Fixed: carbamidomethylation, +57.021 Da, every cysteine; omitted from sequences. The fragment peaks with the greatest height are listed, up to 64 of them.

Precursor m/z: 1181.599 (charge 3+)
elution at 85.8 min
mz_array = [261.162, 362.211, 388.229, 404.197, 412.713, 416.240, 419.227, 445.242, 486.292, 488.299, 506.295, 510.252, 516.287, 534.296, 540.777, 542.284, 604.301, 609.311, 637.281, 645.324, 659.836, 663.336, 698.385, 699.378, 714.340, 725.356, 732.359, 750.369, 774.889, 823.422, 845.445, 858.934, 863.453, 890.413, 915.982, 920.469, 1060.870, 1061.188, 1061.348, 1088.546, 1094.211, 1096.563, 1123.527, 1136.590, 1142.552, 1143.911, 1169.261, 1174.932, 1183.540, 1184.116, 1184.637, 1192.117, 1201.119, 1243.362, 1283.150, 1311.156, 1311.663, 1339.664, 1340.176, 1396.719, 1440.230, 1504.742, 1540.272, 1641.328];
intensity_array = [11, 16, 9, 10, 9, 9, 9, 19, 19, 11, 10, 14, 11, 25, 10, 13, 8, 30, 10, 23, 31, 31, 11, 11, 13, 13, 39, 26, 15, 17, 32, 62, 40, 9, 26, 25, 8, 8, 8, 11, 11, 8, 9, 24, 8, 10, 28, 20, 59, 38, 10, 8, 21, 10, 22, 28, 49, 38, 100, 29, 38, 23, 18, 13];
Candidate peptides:
1) LFTTAESLGGYESLVELPAVM[Oxidation]THASVPEEHRR - fairly confident, 85%
Mods: oxidation on M21
Molecular formula: C155H244N42O51S
Monoisotopic mass: 3541.7511 Da
Explained intensity: 36%
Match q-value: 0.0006
Order taken from the database: L1-F2, T4-A5, G10-M21, A24-S25, P27-R32
Fragment annotation: b2 at 261.16; b3 at 362.21; b4-H2O at 445.24; a5 at 506.30; b5-H2O at 516.29; b5 at 534.30; y9++ at 540.78; y10++ at 609.31; b6-H2O at 645.32; y11++ at 659.84; b6 at 663.34; b7-H2O at 732.36; b7 at 750.37; y6 at 823.42; b8-H2O at 845.45; b8 at 863.45; b9 at 920.47; y29+++ at 1061.19; b25++ at 1311.16; b25++ iso1 at 1311.66

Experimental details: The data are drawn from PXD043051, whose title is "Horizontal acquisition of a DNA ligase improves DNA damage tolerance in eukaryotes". Taxon: Adineta vaga. The sample: material: whole animal soluble protein extract. Digested with trypsin. The experiment used timsTOF Pro as its mass spectrometer.